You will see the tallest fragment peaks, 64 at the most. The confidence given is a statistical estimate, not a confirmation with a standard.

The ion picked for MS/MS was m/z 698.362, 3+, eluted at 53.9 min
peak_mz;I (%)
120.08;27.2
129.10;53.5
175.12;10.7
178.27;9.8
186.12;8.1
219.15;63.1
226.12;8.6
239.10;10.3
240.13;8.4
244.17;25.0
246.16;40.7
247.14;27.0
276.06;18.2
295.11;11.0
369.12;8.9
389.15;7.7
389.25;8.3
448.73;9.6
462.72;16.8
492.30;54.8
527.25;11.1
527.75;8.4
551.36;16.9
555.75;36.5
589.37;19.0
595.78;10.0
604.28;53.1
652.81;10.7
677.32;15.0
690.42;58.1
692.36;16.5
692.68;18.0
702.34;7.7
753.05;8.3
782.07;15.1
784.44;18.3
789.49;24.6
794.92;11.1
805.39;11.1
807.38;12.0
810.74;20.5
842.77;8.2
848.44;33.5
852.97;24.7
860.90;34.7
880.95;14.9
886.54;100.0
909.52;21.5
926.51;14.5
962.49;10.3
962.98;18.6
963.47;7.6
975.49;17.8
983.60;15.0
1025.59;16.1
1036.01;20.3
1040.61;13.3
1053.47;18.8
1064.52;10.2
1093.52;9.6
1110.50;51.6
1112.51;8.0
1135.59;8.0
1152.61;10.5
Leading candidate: C(cam)DLHRLEEGPPVTTVLTR (prob. 0.99)
Modified residues: carbamidomethylation on C1 | Chemical formula: C89H149N27O29S | Theoretical neutral mass: 2092.0735 Da | Matched intensity: 50% | Backbone bonds with an ion: 12 of 17 | From protein: Pyruvate dehydrogenase E1 component subunit alpha, somatic form, mitochondrial (Pdha1, P35486) | Location: 41-58 | Species: Mus musculus | Neutral mass: 2092.064 Da | Residues whose order the peaks leave open: C1-D2, R5-E7, T14-V15, L16-T17
Ion assignments: 175.12: y1, 186.12: y3-H2O++, 276.06: b2, 389.15: b3, 389.25: y3, 462.72: b7++, 492.30: y9++, 527.25: b8++, 555.75: b9++, 589.37: y5, 595.78: b10-NH3++, 604.28: b10++, 652.81: b11++, 690.42: y6, 692.36: p-H2O+++, 692.68: p-NH3+++, 702.34: b12++, 784.44: y14++, 789.49: y7, 852.97: y15++, 886.54: y8, 909.52: y16++, 983.60: y9, 1040.61: y10, 1053.47: b8, 1110.50: b9, 1152.61: y11-NH3

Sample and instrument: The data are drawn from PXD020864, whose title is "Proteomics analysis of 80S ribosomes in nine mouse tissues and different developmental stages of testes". Origin (species): Mus musculus. Sample conditions: material: brain; time: adult; extract: 80S ribosome (monosome) proteins. The protease here was trypsin. MS instrument: Orbitrap Fusion Lumos | fragmentation: HCD.